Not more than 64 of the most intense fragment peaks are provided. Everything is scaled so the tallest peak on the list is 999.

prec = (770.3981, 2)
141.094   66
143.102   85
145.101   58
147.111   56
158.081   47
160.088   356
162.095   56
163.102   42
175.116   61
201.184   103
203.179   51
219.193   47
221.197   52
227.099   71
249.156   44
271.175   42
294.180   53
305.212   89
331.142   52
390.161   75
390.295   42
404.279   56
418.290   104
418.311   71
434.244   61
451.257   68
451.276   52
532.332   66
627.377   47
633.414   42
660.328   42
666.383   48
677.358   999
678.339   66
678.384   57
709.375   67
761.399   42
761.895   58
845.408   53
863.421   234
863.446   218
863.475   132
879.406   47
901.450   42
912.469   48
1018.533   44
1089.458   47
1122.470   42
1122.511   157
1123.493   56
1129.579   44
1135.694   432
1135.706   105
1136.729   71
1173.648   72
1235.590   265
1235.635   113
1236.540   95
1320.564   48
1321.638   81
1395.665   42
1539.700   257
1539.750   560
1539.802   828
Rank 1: (itraq8)-INESDPEYLR
Confidence: high, 95%
Other contenders: n/a
Theoretical neutral mass: 1538.7883 Da
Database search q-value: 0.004
Protein match: Gamma-adducin (Add3, Q9QYB5)
Position in protein: 28-37
Measured neutral mass: 1538.782 Da
Assigned peaks:
- 175.116: y1
- 271.175: y2-NH3
- 390.161: internal PEY
- 390.295: a1
- 418.290: b1
- 434.244: y3-NH3
- 451.257: y3
- 532.332: b2
- 660.328: y5-NH3
- 677.358: y5
- 761.399: parent-H2O++
- 761.895: parent-NH3++
- 845.408: b5-H2O
- 863.446: b5
- 879.406: y7
- 1122.511: y9

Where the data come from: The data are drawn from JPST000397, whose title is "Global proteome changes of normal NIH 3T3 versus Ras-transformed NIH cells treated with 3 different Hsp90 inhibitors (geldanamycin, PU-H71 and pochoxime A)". Taxonomy: Mus musculus. Experimental condition: material: cultured fibroblast cells; time: 24 h treatment; medium: DMEM with 10% fetal bovine serum; mixed in run: normal NIH-3T3 and Ras-transformed NIH-3T3 cells treated with vehicle (DMSO), geldanamycin, PU-H71 or pochoxime A. The protease here was trypsin. Instrument used: TripleTOF 5600.